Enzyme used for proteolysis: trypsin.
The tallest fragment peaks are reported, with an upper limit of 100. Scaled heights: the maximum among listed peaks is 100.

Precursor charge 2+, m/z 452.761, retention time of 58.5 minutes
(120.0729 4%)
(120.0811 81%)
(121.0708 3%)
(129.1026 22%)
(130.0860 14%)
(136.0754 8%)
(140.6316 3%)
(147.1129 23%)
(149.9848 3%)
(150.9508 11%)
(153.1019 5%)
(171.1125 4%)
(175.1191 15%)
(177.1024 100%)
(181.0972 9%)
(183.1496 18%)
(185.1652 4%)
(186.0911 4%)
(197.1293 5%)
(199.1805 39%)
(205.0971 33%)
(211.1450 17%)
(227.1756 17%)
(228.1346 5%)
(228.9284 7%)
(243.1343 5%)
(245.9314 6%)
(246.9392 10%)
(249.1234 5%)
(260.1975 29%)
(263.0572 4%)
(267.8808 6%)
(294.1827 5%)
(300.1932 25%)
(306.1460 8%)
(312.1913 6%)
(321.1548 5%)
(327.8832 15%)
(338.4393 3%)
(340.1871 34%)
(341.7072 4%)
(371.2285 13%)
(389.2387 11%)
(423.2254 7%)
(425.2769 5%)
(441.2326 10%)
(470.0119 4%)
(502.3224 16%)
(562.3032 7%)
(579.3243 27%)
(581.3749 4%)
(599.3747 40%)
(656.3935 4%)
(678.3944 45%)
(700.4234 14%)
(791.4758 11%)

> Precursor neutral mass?
(m/z − 1.00728) × 2 = 903.507 Da.

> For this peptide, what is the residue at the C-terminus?
K = lysine.

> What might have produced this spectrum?
GFTPLELK
Chance of being right: 99%

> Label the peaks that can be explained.
177.10	a2
120.08	immonium F
599.37	y5
340.19	int. PLE
205.10	b2
260.20	y2
300.19	y5++
147.11	y1
129.10	y1-H2O
183.15	int. PL-CO
211.15	int. PL
502.32	y4
700.42	y6
130.09	y1-NH3
371.23	y3-H2O
389.24	y3
441.23	int. TPLE
306.15	b3
312.19	int. TPL
294.18	int. TPL-H2O
243.13	int. LE
249.12	int. FT
341.71	y6-H2O++